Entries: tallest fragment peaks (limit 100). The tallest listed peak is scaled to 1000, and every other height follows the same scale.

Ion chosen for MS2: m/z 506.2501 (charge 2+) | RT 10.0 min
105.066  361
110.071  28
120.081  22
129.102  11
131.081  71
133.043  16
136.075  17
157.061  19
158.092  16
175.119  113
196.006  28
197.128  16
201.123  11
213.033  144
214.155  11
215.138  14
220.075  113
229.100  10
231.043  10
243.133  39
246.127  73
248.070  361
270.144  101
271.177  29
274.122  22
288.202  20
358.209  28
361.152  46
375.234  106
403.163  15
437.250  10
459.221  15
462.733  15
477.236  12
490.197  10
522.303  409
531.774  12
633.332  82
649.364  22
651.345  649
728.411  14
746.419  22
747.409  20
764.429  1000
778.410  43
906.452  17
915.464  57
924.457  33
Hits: {"SC[+57.0215]LEFSLR": 0.99}
PTMs: carbamidomethylation on C2; Precursor error: +0.1 ppm; Intensity explained: 77%; Backbone bonds with an ion: 7 of 7; Measured neutral mass: 1010.486 Da
Peak identities: 175.12 = y1 | 288.20 = y2 | 375.23 = y3 | 522.30 = y4 | 651.35 = y5 | 764.43 = y6 | 924.46 = y7 | 462.73 = y7(2+) | 248.07 = b2 | 361.15 = b3 | 490.20 = b4 | 158.09 = y1-NH3 | 271.18 = y2-NH3 | 358.21 = y3-NH3 | 633.33 = y5-H2O | 746.42 = y6-H2O | 747.41 = y6-NH3 | 906.45 = y7-H2O | 220.08 = a2 | 201.12 = int SL | 215.14 = int LE-CO | 243.13 = int LE | 246.13 = int C[+57.0215]L-CO | 274.12 = int C[+57.0215]L | 403.16 = int C[+57.0215]LE | 477.24 = int LEFS | 120.08 = imm F | 133.04 = imm C(cam)

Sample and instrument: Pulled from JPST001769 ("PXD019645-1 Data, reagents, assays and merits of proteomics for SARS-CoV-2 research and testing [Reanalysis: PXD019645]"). The proteins had been digested by trypsin. MS/MS acquired on Orbitrap Fusion Lumos.